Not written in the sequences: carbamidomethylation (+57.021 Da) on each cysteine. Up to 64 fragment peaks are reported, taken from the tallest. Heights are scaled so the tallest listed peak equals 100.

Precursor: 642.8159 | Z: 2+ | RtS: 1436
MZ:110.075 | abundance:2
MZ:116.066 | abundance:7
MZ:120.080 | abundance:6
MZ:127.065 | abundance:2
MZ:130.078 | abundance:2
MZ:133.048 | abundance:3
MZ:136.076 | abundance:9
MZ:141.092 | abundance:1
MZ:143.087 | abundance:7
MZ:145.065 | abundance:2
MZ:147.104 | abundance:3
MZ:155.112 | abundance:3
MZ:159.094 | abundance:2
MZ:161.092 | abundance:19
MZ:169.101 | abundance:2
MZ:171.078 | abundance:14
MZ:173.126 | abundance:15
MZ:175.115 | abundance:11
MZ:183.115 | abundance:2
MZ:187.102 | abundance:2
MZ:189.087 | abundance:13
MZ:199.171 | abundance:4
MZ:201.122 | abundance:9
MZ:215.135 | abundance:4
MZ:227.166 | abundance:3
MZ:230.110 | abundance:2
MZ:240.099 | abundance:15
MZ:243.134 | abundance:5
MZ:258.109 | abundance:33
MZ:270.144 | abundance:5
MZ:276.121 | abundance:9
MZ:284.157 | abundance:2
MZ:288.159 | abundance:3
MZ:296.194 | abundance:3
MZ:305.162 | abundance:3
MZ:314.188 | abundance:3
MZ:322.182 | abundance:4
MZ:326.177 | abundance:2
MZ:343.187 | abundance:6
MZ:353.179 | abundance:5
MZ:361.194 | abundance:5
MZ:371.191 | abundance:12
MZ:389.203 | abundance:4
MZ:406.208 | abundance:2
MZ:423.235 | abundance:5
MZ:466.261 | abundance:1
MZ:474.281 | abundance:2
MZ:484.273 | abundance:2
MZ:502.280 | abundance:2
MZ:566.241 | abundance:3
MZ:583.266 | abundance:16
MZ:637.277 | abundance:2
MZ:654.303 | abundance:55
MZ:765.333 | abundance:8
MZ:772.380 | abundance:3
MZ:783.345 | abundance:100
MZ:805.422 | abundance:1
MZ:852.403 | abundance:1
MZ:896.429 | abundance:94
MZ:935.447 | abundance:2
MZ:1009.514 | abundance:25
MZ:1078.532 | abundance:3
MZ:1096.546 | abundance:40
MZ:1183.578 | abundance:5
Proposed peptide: TSSLLEACTFR, probability 0.99
Mods: only the fixed ones
Chemical formula: C54H89N15O19S
Monoisotopic mass: 1283.6180 Da
Error: -0.6 ppm
Cleavages seen: 8 of 10
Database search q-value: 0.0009
Species: Homo sapiens
Precursor neutral mass: 1283.617 Da
Order taken from the database: T9-R11
Labelled peaks: 783.345 y6; 896.429 y7; 654.303 y5; 1096.546 y9; 258.109 b3-H2O; 1009.514 y8; 161.092 a2; 583.266 y4; 171.078 b2-H2O; 189.087 b2; 371.191 b4-H2O; 201.122 SL internal; 276.121 b3; 765.333 y6-H2O; 120.080 imm F; 423.235 y3; 243.134 LE internal; 1183.578 y10; 389.203 b4; 1078.532 y9-H2O; 566.241 y4-NH3; 305.162 y2-NH3; 406.208 y3-NH3; 484.273 b5-H2O; 183.115 SL-H2O internal; 637.277 y5-NH3

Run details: Sample species: Homo sapiens. Experimental condition: material: amniotic fluid. Digestion of the proteins employed trypsin. MS used: Orbitrap Exploris 480.